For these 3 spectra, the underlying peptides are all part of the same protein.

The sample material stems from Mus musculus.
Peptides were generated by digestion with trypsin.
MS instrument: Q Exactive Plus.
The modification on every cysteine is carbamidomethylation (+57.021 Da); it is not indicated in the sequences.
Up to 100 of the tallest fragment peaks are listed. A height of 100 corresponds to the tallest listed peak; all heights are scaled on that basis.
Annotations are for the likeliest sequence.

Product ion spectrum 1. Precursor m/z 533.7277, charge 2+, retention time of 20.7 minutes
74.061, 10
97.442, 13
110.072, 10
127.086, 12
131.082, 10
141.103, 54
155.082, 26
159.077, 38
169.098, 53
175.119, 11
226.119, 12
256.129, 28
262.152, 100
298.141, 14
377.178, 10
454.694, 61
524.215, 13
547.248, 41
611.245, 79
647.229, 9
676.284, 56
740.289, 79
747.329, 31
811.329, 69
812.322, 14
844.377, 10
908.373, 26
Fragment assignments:
ion	m/z
y2	262.152
y5	611.245
y6	740.289
y7	811.329
y8^2	454.694
internal PA-CO	141.103
internal PA	169.098
y5-CH4SO	547.248
b2	159.077
y7-CH4SO	747.329
b3	256.129
y8	908.373
internal GP	155.082
internal PAE	298.141
y4	524.215
internal GP-CO	127.086
internal GPA	226.119
y1	175.119
y8-CH4SO	844.377
y3	377.178
a2	131.082
a1	74.061
Putative IDs:
  TGPAESM[Oxidation]DSR: 0.99

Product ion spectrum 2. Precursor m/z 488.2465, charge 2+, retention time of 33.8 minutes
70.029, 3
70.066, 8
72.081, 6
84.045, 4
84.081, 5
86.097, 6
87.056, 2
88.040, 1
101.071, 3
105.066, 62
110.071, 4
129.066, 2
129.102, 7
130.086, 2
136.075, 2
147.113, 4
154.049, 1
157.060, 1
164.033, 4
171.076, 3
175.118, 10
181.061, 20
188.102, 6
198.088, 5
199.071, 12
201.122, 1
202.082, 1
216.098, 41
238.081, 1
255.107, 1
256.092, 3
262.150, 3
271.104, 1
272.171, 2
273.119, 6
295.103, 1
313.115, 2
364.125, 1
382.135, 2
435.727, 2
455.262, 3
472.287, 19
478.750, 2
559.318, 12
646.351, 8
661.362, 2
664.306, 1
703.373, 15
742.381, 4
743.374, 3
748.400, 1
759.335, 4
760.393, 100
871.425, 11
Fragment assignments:
ion	m/z
y8	760.393
b2	216.098
y4	472.287
y7	703.373
y5	559.318
b2-NH3	199.071
y9-NH3	871.425
y1	175.118
y6	646.351
immonium P	70.066
b3	273.119
immonium L/I	86.097
a2	188.102
b2-H2O	198.088
y8-H2O	742.381
immonium Q-NH3	84.045
y4-NH3	455.262
y2	262.150
b3-NH3	256.092
immonium Q	101.071
y9-H2O^2	435.727
b4-NH3	313.115
internal GGS	202.082
b3-H2O	255.107
internal LS	201.122
Putative IDs:
  SQGGSSPLSR: 0.99

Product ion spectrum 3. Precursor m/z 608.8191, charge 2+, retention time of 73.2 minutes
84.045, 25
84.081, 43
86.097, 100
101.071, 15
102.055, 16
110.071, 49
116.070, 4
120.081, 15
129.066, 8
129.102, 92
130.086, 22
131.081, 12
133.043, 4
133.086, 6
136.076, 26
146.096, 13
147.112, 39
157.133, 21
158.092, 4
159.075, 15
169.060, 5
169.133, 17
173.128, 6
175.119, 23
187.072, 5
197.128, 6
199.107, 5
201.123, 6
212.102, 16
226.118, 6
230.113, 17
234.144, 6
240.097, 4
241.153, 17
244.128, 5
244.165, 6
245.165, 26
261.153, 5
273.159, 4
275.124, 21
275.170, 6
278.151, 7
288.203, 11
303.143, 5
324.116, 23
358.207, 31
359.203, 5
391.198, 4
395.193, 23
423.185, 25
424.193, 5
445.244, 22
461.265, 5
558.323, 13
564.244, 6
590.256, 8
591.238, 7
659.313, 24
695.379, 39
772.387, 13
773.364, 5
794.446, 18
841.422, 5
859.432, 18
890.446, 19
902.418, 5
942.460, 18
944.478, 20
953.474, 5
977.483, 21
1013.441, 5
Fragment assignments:
ion	m/z
immonium L/I	86.097
y1-H2O	129.102
immonium H	110.071
immonium K-NH3	84.081
y1	147.112
y6	695.379
y3	358.207
a1	84.045
b4	423.185
b6	659.313
b3	324.116
a4	395.193
y4	445.244
y1-NH3	130.086
b8	859.432
y7	794.446
internal PV-CO	169.133
internal PN	212.102
immonium Q	101.071
b7	772.387
y5	558.323
internal PV	197.128
internal LS-CO	173.128
internal LS	201.123
y2-NH3	244.128
y2	261.153
b8-H2O	841.422
Putative IDs:
  [Gln->pyro-Glu]-QDPVVHLSPNK: 0.99

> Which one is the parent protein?
Signal-induced proliferation-associated 1-like protein 1 (Sipa1l1, Q8C0T5).